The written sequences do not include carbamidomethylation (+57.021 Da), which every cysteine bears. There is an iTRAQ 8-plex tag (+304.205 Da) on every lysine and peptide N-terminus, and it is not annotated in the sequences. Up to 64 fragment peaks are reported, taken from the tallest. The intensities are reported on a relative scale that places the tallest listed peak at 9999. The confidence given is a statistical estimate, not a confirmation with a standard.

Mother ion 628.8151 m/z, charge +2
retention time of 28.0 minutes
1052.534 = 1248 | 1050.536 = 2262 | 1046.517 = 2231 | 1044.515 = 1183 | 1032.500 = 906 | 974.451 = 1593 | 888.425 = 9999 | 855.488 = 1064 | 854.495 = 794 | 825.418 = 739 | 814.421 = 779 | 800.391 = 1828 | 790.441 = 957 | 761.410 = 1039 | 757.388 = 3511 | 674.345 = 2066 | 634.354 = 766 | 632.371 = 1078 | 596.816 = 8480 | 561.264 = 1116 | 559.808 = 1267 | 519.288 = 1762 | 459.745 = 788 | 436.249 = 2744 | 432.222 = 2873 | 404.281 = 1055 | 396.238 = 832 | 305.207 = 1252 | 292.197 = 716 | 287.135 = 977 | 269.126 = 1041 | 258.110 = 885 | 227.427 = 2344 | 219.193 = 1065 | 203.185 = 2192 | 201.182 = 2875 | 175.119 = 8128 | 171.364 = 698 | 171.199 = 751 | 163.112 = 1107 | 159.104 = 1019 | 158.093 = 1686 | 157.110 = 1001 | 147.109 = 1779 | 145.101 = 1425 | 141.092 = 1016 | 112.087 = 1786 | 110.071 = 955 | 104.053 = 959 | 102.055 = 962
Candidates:
* MM(+15.99)LEQER (0.90)
* M(+15.99)MLEQER (0.05)
Same sequence; the site is what is uncertain.
Mass error: -4.1 ppm
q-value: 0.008
Stretches of unproven order: Q5-E6
Fragment assignments for the first candidate: {"precursor-CH4SO++": 596.816, "y1": 175.119, "y6-CH4SO": 757.388, "y3": 432.222, "b1": 436.249, "y5": 674.345, "immonium R-NH3": 112.087, "b2-CH4SO": 519.288, "y1-NH3": 158.093, "y4": 561.264, "b3-CH4SO": 632.371, "y1-H2O": 157.110, "y2-NH3": 287.135, "immonium E": 102.055, "immonium M": 104.053, "b4": 825.418}

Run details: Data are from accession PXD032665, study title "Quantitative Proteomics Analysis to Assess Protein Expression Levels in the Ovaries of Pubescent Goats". Taxon: Capra hircus. The sample: strain: Anhui white goat; material: ovary; itraq mix: prepubertal and pubertal ovaries. For digestion, trypsin was used. Spectra from Q Exactive HF.